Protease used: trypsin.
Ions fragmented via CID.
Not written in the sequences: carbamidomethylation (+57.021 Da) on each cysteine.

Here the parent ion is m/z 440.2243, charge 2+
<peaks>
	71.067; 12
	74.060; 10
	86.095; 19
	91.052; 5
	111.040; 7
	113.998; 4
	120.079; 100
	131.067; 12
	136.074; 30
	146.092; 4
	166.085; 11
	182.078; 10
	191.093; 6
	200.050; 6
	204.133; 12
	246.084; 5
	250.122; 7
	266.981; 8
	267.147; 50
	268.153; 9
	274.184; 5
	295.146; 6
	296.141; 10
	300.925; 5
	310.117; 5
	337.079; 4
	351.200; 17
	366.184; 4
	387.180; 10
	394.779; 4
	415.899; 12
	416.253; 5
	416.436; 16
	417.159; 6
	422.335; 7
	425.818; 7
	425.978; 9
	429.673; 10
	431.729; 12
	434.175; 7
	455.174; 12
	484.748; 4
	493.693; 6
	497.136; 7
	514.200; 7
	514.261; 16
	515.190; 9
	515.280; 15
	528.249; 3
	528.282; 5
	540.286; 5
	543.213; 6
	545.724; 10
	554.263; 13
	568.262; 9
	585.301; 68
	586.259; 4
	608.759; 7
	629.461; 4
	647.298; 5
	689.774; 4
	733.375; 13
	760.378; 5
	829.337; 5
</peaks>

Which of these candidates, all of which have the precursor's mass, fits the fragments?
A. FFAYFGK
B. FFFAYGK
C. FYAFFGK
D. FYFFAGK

FFAYFGK, listed as A. Match counts for b and y ions: 6 for A, 3 for B, 2 for C and 1 for D.

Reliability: 95%
Peak assignments: [(120.079, "imm(F)"), (585.301, "y5"), (267.147, "a2"), (136.074, "imm(Y)"), (351.200, "y3"), (514.261, "y4"), (204.133, "y2"), (568.262, "y5-NH3"), (295.146, "b2"), (366.184, "b3")]